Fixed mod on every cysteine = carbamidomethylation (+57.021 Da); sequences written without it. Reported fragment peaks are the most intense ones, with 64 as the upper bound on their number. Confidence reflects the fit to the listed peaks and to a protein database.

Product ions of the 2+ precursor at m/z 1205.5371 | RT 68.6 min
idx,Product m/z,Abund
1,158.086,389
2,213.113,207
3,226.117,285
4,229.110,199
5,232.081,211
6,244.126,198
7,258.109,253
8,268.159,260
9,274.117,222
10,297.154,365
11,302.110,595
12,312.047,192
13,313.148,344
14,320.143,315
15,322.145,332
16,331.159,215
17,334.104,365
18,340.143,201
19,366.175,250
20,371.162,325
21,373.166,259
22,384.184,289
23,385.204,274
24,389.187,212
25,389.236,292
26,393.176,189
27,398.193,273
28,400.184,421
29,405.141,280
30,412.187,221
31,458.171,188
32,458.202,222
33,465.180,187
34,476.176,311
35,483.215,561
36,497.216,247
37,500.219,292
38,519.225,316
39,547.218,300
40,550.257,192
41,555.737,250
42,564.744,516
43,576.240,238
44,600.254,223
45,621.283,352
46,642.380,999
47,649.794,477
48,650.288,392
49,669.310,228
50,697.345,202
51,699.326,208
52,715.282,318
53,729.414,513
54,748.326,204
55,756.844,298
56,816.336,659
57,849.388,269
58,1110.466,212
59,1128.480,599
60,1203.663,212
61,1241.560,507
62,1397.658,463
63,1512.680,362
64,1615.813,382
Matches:
#1 M[Oxidation]APHFDTPSQIGVDWYSAATAE: very likely, 90%
Molecular formula: C107H152N26O36S; Precursor error: +0.5 ppm; Bonds covered: 9 of 21; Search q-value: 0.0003; Source protein: Internal virion protein (gp36, A9J7C3); Residues: 877-898; Taxon: Pseudomonas phage
Fragment assignments:
internal PSQ	313.148
y3	320.143
internal SAAT	331.159
y4-H2O	373.166
internal IGVD	385.204
internal YSAA	393.176
internal GVDW	458.202
internal PHFD	497.216
b5	600.254
b11 2+	621.283
b12 2+	649.794
b13 2+	699.326
b6	715.282
b14-NH3 2+	748.326
b14 2+	756.844
b7	816.336
b8-CH4SO	849.388
b10-H2O	1110.466
b10	1128.480
b11	1241.560
b13	1397.658
b14	1512.680

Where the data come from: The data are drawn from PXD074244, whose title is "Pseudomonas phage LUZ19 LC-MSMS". This one is from Pseudomonas phage LUZ19. The peptides come from proteins digested with trypsin. Run on impact II.